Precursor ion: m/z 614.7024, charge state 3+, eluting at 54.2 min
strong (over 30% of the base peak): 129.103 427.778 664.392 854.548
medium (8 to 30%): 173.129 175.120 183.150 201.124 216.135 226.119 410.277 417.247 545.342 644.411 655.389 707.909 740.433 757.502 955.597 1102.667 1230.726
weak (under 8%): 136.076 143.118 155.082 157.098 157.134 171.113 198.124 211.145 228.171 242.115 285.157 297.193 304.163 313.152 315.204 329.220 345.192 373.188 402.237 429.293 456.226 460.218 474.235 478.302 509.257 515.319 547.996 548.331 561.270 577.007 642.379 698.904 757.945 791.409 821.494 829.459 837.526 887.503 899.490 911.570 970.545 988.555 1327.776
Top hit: ISKVSPGAFTPLVKLER 0.99
Calculated mass: 1841.0775 Da | Error: +4.3 ppm | Bonds covered: 15 of 16 | Protein's organism: Homo sapiens | Observed mass: 1841.085 Da | Order not fixed by the main ion series: G7-A8
Ions assigned: 854.55 = y(7); 664.39 = y(12)^2; 427.78 = y(7)^2; 644.41 = y(5); 955.60 = y(8); 707.91 = y(13)^2; 216.14 = internal SK; 545.34 = y(4); 1102.67 = y(9); 175.12 = y(1); 740.43 = b(8); 226.12 = internal PGA; 757.50 = y(6); 173.13 = a(2); 410.28 = b(4)-H2O; 201.12 = b(2); 183.15 = internal PL-CO; 417.25 = y(3); 1230.73 = y(11); 655.39 = y(12)-H2O^2; 315.20 = internal SKV; 887.50 = b(9); 211.15 = internal PL; 478.30 = y(8)^2; 515.32 = b(5); 373.19 = internal PGAF; 155.08 = internal PG; 313.15 = internal SPGA; 329.22 = b(3); 474.24 = internal PGAFT; 698.90 = y(13)-H2O^2; 1327.78 = y(12); 242.12 = internal SPG; 297.19 = internal SKV-H2O; 402.24 = internal SKVS; 198.12 = internal SK-H2O; 821.49 = y(15)^2; 837.53 = y(7)-NH3; 577.01 = y(16)^3; 548.33 = y(15)^3 isotope; 988.56 = b(10); 548.00 = y(15)^3; 970.55 = b(10)-H2O; 304.16 = y(2); 228.17 = internal KV

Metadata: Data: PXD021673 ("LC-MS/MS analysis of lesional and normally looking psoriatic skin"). The sample was sourced from Homo sapiens. Sample details: material: healthy skin; clinical group: healthy volunteer. Peptides were produced with trypsin as the protease. MS instrument: Q Exactive | fragmentation: HCD.